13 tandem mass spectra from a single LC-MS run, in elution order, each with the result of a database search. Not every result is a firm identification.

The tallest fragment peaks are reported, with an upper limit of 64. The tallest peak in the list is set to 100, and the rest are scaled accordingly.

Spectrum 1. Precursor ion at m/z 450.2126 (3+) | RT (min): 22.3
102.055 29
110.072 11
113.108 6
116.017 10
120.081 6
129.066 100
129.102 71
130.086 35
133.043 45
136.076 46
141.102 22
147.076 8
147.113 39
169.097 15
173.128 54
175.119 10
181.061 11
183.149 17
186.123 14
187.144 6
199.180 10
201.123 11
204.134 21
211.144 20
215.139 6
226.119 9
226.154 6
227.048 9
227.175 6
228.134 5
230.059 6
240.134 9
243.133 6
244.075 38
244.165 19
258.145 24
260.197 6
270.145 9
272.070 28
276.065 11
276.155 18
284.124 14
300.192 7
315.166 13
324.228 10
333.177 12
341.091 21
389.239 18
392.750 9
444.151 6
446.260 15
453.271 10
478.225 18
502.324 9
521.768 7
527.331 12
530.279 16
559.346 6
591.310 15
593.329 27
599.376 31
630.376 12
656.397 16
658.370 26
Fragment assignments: 129.10 y1-H2O, 133.04 Imm-C(cam), 147.11 y1, 130.09 y1-NH3, 599.38 y5, 102.06 a1, 272.07 b2-H2O, 258.15 y2-H2O, 389.24 y3, 276.16 y2, 530.28 y8 2+, 453.27 internal-PLLE, 324.23 internal-PLL, 502.32 y4, 392.75 y6 2+, 521.77 y8-NH3 2+, 300.19 y5 2+
Proposed peptides:
* EC[Carbamidomethyl]C[Carbamidomethyl]DK[Carbamidomethyl]PLLEK - 60%
* EC[Carbamidomethyl]C[Carbamidomethyl]DKPLLE[Carbamidomethyl]K - 10%
The site of the modification is ambiguous.

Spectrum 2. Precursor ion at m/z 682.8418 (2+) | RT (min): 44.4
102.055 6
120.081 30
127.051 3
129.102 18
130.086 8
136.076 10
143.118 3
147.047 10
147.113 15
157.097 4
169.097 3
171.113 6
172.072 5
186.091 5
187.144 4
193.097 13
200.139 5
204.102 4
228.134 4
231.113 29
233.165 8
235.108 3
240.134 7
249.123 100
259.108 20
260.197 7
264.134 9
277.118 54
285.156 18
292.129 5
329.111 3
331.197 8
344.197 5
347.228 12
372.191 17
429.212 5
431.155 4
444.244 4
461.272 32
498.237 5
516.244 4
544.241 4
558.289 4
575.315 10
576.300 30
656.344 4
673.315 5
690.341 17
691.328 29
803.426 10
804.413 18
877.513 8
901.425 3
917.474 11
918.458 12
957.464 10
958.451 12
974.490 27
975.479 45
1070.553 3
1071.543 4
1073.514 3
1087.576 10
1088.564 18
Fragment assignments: 249.12 a2, 277.12 b2, 975.48 y9, 461.27 y4, 120.08 Imm-F, 576.30 y5, 691.33 y6, 259.11 b2-H2O, 804.41 y7, 129.10 y1-H2O, 1088.56 y10, 285.16 internal-LGN, 372.19 b3-H2O, 147.11 y1, 958.45 y9-NH3, 918.46 y8, 347.23 y3, 957.46 y9-H2O, 130.09 y1-NH3, 260.20 y2, 102.06 a1, 171.11 internal-LG, 172.07 internal-GN, 200.14 internal-NL-CO, 673.32 y6-H2O, 429.21 b4-H2O, 544.24 b5-NH3, 1071.54 y10-NH3, 656.34 b6-H2O, 228.13 internal-NL, 558.29 y5-H2O, 444.24 y4-NH3, 1070.55 y10-H2O, 901.43 y8-NH3, 143.12 internal-LG-CO
Proposed peptides:
* EFLGNLDN[Deamidated]NSLK - 90%
* EFLGN[Deamidated]LDNNSLK - 5%
The site of the modification is ambiguous.
Cleavages seen: 10 of 11
Organism: Mus musculus

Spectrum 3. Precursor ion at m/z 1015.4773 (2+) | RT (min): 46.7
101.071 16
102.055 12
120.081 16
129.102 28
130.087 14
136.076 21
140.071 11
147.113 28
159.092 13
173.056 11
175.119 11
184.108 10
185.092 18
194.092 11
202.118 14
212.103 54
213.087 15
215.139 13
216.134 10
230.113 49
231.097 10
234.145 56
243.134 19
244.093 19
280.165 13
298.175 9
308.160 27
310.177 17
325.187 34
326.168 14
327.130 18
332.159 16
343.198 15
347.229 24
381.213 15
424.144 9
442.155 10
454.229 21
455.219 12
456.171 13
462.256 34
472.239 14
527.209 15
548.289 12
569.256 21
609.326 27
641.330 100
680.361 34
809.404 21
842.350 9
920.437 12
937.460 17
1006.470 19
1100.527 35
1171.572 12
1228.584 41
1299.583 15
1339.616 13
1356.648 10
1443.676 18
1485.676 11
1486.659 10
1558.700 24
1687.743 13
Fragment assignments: 234.15 y2, 212.10 b2-H2O, 230.11 b2, 1228.58 y11, 1100.53 y9, 325.19 b3-H2O, 462.26 y4, 680.36 y6, 147.11 y1, 129.10 y1-H2O, 609.33 y5, 347.23 y3, 1558.70 y14, 809.40 y7, 136.08 Imm-Y, 569.26 b5-H2O, 454.23 b4-H2O, 243.13 internal-IE, 1006.47 prec-H2O 2+, 1443.68 y13, 937.46 y8, 101.07 a1, 120.08 Imm-F, 213.09 b2-NH3, 343.20 b3, 130.09 y1-NH3, 326.17 b3-NH3, 202.12 a2, 472.24 b4, 1339.62 y12-NH3, 215.14 internal-TI, 1687.74 y15, 1171.57 y10, 102.06 Imm-E, 920.44 y8-NH3, 1356.65 y12, 216.13 y2-H2O, 842.35 b8-NH3
Proposed peptides:
* QTIEN[Deamidated]SQGAYQEAFDISK - 98%
Cleavages seen: 16 of 17
Organism: Mus musculus

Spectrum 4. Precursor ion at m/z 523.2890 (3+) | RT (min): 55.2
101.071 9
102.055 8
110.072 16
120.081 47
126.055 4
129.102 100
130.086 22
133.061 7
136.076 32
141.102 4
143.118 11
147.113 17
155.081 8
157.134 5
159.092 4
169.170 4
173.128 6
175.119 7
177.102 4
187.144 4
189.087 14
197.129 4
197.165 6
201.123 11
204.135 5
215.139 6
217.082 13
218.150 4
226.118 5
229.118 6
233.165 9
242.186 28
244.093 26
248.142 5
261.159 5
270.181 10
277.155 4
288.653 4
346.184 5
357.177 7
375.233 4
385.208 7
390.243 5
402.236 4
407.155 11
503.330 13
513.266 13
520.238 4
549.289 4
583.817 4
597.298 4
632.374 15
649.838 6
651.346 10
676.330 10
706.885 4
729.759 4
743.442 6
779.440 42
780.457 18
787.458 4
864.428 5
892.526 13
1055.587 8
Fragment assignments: 129.10 a1, 120.08 Imm-F, 779.44 y6, 136.08 Imm-Y, 242.19 a2, 244.09 internal-DQ, 130.09 y1-NH3, 147.11 y1, 632.37 y5, 503.33 y4, 513.27 b4, 892.53 y7, 201.12 internal-LS, 407.16 internal-DQY, 676.33 b5, 270.18 b2, 101.07 Imm-Q, 233.17 internal-IF-CO, 1055.59 y8, 102.06 Imm-E, 357.18 internal-LDQ, 385.21 b3, 649.84 y10 2+, 229.12 internal-LD, 173.13 internal-LS-CO, 261.16 internal-IF, 390.24 y3, 520.24 internal-LDQY, 583.82 y9-NH3 2+, 277.16 internal-YI
Proposed peptides:
* [Carbamidomethyl]-VLDQYIFELSRK - 75%

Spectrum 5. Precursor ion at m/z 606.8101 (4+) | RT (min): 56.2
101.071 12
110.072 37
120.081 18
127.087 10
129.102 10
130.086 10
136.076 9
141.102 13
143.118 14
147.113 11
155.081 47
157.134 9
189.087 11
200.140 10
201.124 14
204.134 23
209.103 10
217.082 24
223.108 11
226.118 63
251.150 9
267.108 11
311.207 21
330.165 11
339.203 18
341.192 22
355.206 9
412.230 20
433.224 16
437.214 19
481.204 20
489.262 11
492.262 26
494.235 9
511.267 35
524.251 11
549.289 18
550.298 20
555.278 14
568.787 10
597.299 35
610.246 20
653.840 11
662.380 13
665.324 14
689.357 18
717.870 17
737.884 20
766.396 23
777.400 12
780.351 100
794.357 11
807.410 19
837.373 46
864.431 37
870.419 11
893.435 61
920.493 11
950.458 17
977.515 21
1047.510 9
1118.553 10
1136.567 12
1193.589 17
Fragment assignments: 780.35 b7, 226.12 internal-PGA, 893.44 b8, 155.08 internal-PG, 110.07 Imm-H, 864.43 y7, 597.30 y10 2+, 511.27 y14 3+, 217.08 internal-SE, 766.40 y14 2+, 341.19 y2, 977.52 y8, 412.23 y3, 481.20 internal-HLDD, 550.30 b5, 437.21 b4, 339.20 internal-LPGA, 689.36 y12 2+, 549.29 y4, 717.87 y13 2+, 1193.59 y10, 555.28 internal-PGALSE, 143.12 a2, 201.12 internal-LS, 665.32 b6, 777.40 y6, 489.26 y8 2+, 147.11 y1, 189.09 internal-SE-CO, 653.84 y11 2+, 267.11 internal-EH, 330.17 internal-LSE, 127.09 internal-PG-CO, 130.09 y1-NH3, 1118.55 b11, 129.10 y1-H2O, 209.10 internal-HA, 1047.51 b10, 251.15 internal-HL
Proposed peptides:
* AVEHLDDLPGALSELSDLHAH[Carbamidomethyl]K - 70%

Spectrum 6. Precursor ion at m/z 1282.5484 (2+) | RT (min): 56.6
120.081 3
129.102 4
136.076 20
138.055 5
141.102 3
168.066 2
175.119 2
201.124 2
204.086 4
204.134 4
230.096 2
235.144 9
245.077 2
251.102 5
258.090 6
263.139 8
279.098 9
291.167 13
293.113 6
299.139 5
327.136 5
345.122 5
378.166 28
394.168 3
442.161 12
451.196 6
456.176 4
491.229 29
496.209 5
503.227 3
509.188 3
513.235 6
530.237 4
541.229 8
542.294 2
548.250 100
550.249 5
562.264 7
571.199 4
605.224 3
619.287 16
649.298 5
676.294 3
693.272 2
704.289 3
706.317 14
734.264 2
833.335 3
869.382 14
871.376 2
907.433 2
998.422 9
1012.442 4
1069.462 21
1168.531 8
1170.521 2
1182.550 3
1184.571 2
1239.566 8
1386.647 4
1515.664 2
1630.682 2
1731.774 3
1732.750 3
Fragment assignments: nothing assigned
Proposed peptides: unidentified

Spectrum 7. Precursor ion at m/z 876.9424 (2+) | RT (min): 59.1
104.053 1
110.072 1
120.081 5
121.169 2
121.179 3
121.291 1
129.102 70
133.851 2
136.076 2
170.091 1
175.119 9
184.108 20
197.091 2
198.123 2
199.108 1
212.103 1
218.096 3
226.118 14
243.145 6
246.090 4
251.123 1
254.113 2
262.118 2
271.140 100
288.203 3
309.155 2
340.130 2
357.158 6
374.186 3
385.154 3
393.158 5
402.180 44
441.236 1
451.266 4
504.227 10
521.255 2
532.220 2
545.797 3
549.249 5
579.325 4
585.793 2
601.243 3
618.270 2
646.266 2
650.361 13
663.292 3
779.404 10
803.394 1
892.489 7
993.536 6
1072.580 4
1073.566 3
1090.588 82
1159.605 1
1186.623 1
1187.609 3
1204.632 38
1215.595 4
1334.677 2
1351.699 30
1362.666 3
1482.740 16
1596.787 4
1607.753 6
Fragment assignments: 271.14 b2, 1090.59 y9, 129.10 a1, 402.18 b3, 1204.63 y10, 1351.70 y11, 184.11 internal-NP-CO, 1482.74 y12, 650.36 y5, 779.40 y6, 175.12 y1, 892.49 y7, 993.54 y8, 243.15 a2, 120.08 Imm-F, 549.25 b4, 393.16 internal-NMF, 1596.79 y13, 451.27 y3, 1072.58 y9-H2O, 246.09 internal-NM, 579.33 y4, 1187.61 y10-NH3, 1073.57 y9-NH3, 374.19 a3, 218.10 internal-NM-CO, 545.80 y9 2+, 663.29 b5, 385.15 b3-NH3, 288.20 y2, 254.11 b2-NH3, 521.26 a4, 262.12 internal-FN, 1334.68 y11-NH3, 136.08 Imm-Y, 646.27 b5-NH3, 532.22 b4-NH3, 441.24 internal-PTLE, 104.05 Imm-M, 1186.62 y10-H2O, 212.10 internal-NP, 199.11 internal-PT
Proposed peptides:
* [Carbamidomethyl]-VNMFNPTLEAQYIR - 70%

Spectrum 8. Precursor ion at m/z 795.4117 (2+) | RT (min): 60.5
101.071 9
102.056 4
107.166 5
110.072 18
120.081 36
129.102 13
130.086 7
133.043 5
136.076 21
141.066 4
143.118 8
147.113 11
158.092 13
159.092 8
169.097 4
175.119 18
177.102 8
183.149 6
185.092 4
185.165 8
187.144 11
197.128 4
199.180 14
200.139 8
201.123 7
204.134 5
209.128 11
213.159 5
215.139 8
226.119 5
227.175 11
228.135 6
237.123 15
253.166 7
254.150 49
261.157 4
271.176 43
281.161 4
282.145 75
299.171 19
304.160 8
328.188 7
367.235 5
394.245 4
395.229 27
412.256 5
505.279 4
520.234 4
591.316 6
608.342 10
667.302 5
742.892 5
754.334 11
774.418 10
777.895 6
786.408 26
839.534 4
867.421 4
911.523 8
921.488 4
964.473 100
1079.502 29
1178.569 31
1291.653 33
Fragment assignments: nothing assigned
Proposed peptides: no confident match

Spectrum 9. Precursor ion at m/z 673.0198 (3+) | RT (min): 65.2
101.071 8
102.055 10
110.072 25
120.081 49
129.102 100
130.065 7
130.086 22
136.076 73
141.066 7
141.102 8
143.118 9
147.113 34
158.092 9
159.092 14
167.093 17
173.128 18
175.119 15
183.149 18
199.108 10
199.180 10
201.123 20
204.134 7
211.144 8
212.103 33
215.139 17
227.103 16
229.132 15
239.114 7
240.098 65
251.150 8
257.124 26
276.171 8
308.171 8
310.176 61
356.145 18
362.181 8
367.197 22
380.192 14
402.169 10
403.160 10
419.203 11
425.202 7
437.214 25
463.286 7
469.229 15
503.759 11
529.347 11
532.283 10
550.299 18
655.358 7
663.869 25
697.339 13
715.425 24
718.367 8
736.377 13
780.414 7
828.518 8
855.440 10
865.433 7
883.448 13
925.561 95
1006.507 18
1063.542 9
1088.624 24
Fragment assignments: 129.10 y1-H2O, 136.08 Imm-Y, 310.18 y2, 120.08 Imm-F, 147.11 y1, 110.07 Imm-H, 437.21 b3, 130.09 y1-NH3, 1006.51 y8, 550.30 b4, 356.15 internal-PEE, 469.23 internal-PEEL, 159.09 Imm-W, 883.45 b6, 736.38 b5, 697.34 internal-PEELID, 503.76 y8 2+, 419.20 b3-H2O, 102.06 Imm-E, 532.28 b4-H2O, 718.37 b5-H2O, 865.43 b6-H2O, 780.41 y6, 425.20 y3
Proposed peptides:
* [Carbamidomethyl]-EIHLWFKPEELIDYK - 40%
* EIH[Carbamidomethyl]LWFKPEELIDYK - 25%
* E[Carbamidomethyl]IHLWFKPEELIDYK - 5%
The site of the modification is ambiguous.

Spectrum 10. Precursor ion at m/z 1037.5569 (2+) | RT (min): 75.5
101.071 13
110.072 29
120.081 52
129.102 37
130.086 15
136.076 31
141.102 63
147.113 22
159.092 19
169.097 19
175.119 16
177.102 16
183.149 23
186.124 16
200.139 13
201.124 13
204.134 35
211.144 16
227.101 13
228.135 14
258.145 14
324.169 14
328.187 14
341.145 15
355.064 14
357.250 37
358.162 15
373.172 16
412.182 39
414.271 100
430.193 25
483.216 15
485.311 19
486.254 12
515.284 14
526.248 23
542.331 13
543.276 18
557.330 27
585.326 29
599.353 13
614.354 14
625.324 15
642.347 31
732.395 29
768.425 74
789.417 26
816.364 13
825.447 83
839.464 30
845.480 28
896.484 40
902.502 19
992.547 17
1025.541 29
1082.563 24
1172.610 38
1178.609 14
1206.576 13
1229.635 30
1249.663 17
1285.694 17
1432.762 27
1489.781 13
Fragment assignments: nothing assigned
Proposed peptides: unassigned

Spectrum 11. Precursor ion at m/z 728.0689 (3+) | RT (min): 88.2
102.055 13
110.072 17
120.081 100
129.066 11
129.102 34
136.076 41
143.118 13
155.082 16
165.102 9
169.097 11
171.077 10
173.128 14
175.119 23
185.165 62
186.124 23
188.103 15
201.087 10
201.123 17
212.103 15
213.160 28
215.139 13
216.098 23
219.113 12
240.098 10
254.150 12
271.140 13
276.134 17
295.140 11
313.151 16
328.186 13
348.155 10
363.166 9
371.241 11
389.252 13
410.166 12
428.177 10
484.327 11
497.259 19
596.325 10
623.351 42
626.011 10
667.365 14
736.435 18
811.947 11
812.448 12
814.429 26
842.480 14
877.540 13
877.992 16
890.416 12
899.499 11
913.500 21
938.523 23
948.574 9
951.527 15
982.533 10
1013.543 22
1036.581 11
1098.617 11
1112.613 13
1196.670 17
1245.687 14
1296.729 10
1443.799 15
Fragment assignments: 120.08 Imm-F, 185.17 a2, 623.35 y5, 136.08 Imm-Y, 129.10 y1-H2O, 213.16 b2, 186.12 y2-H2O, 1013.54 y8, 736.44 y6, 313.15 internal-PNT, 1443.80 y12, 389.25 y3, 1112.61 y9, 328.19 b3, 371.24 y3-H2O, 899.50 y7, 295.14 internal-PNT-H2O, 428.18 internal-DPNT, 1296.73 y11
Proposed peptides:
* VLDPNTVFALVNYISFK[Carbamidomethyl]GK - 75%

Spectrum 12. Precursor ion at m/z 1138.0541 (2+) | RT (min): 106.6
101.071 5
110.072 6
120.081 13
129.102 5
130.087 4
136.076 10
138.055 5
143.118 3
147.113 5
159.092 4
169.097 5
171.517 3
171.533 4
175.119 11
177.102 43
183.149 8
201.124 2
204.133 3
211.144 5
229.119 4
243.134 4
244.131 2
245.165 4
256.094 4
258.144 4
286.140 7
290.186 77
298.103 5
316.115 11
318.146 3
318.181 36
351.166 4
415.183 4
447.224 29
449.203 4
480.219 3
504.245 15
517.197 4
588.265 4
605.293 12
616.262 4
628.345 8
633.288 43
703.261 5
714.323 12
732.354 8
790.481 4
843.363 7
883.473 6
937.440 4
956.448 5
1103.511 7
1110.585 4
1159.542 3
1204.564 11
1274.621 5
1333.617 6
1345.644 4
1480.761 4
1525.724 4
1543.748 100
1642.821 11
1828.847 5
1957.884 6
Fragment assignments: 1543.75 y13, 290.19 a2, 633.29 b5, 177.10 a1, 318.18 b2, 447.22 b3, 504.25 b4, 120.08 Imm-F, 605.29 a5, 714.32 y6, 1204.56 y10, 1642.82 y14, 175.12 y1, 316.12 internal-EGE, 183.15 internal-PL-CO, 732.35 b6, 286.14 internal-GEV, 1103.51 y9, 843.36 y7, 1333.62 y11, 211.14 internal-PL, 956.45 y8, 298.10 internal-EGE-H2O, 1525.72 y13-H2O, 415.18 internal-EGEV, 243.13 internal-LE, 229.12 internal-EV, 480.22 y4, 201.12 internal-EV-CO
Proposed peptides:
* [Carbamidomethyl]-FLEGEVPLETFLESFSSMR - 75%

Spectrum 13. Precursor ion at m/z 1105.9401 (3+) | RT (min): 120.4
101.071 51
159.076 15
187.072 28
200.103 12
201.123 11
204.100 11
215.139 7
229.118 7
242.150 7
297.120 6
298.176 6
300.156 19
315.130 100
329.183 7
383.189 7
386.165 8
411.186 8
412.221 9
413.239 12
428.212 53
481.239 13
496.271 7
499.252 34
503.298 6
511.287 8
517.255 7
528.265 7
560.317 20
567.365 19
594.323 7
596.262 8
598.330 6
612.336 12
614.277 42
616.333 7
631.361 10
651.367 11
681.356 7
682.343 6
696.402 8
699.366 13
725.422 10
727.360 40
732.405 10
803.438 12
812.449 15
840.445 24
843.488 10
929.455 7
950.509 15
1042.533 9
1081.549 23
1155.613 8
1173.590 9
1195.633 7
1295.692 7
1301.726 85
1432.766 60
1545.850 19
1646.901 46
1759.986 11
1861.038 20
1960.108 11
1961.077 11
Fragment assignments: 315.13 b3, 1301.73 y10, 1432.77 y11, 428.21 b4, 101.07 Imm-Q, 1646.90 y13, 614.28 b6, 727.36 b7, 499.25 b5, 187.07 b2, 840.45 b8, 1081.55 b11-H2O, 1861.04 y15, 300.16 internal-IAD, 567.37 y4, 1545.85 y12, 159.08 a2, 812.45 a8, 481.24 b5-H2O, 699.37 a7, 200.10 internal-AQ, 413.24 y6-H2O 2+, 1759.99 y14, 201.12 internal-LS, 1960.11 y16, 651.37 y10 2+, 696.40 y5, 411.19 b4-NH3, 596.26 b6-H2O, 594.32 y9-NH3 2+, 329.18 internal-AGTV, 242.15 internal-QI, 215.14 internal-TI, 229.12 internal-DI, 297.12 b3-H2O
Proposed peptides:
* DAQIADILSTAGTVVTITIMPTFIFEH[Carbamidomethyl]IIK - 65%

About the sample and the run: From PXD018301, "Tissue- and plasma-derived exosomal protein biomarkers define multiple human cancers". The study's record names Homo sapiens and Mus musculus. The sample: strain: 4T1 (breast cancer cell line); material: exosomes from cell culture supernatant; extract: sequential ultracentrifugation, tryptic digest. Proteins were cut into peptides with trypsin. Note that fragmentation was by HCD.